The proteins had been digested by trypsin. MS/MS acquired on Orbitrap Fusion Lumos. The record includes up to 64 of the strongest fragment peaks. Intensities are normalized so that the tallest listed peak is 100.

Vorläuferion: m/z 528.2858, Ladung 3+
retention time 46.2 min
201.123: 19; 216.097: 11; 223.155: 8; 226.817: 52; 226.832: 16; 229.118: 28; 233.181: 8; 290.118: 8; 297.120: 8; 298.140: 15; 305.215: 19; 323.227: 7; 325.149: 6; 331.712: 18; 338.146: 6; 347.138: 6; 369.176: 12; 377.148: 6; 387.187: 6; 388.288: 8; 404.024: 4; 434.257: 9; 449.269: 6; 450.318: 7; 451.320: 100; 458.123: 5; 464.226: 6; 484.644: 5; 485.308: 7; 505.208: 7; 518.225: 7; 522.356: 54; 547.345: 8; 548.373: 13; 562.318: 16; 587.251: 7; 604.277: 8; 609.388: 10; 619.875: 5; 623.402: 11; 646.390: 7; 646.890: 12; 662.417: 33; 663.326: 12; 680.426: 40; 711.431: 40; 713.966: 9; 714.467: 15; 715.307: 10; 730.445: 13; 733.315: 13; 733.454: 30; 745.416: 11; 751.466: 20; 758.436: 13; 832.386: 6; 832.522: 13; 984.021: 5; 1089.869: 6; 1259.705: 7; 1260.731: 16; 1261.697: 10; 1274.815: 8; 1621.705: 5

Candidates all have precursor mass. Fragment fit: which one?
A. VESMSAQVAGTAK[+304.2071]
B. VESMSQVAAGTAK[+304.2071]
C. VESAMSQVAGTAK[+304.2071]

C, namely VESAMSQVAGTAK[+304.2071].

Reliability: 0.99
Assignments:
201.123	a2
216.097	internal SQ
229.118	b2
290.118	internal SAM
298.140	b3-H2O
305.215	intact tag
331.712	y4-H2O(2+)
347.138	internal MSQ
369.176	b4-H2O
377.148	internal SAMS
387.187	b4
451.320	y1
518.225	b5
522.356	y2
587.251	b6-H2O
623.402	y3
662.417	y4-H2O
680.426	y4
715.307	b7-H2O
733.315	b7
733.454	y5-H2O
751.466	y5
832.386	b8
832.522	y6-H2O